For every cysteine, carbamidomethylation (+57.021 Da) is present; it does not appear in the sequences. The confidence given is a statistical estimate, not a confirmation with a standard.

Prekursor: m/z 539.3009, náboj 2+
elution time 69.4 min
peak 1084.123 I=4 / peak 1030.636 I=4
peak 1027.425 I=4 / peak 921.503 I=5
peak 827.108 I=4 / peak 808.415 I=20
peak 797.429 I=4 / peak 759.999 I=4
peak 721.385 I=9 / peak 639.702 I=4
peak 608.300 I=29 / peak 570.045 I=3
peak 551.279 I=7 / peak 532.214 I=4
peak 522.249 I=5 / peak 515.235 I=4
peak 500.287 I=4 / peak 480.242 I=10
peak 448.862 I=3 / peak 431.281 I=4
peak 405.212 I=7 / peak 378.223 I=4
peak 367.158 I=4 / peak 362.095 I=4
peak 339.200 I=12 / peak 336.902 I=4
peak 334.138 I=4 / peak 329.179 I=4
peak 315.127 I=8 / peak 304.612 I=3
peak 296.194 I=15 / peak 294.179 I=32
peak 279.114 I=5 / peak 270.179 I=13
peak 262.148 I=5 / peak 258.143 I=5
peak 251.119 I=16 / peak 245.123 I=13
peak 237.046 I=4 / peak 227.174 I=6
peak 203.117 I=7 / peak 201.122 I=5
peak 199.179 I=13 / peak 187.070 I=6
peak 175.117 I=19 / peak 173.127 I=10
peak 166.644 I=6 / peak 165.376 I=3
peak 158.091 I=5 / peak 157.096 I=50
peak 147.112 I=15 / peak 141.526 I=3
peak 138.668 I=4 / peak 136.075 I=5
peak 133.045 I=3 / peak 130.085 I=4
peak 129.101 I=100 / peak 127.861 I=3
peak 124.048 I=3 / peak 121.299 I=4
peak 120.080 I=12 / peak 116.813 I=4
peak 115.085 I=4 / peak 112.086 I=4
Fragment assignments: y_1+ (147.11) | y_2+ (294.18) | y_4+ (480.24) | y_5+ (551.28) | y_6+ (608.30) | y_7+ (721.39) | y_8+ (808.42) | y_9+ (921.50) | b_1+ (157.10) | b_2+ (270.18) | y_1-NH3+ (130.09) | y_3-H2O+ (405.21) | b_3-H2O+ (339.20) | a_1+ (129.10) | int(LS-CO) (173.13) | int(GE) (187.07) | int(LS) (201.12) | int(SLG) (258.14) | int(GAGE) (315.13) | int(SLGA) (329.18) | int(GEF) (334.14) | imm F (120.08)
Call: [Carbamyl]-LLSLGAGEFK
Estimated confidence: confident
Modifications: carbamylation on the N-terminus | Precursor error: +0.6 ppm | Matched intensity: 62% | Species: Homo sapiens | Neutral mass: 1076.587 Da

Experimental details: Taxon: Homo sapiens. Recorded for this sample: clinical group: histologically normal; time: adult; material: platelets; extract: basic reversed-phase peptide fractionation; method: basic reversed-phase fractionation, LTQ Orbitrap Velos; fraction: 14. Protein cleavage by trypsin. For these spectra the fragmentation method was HCD.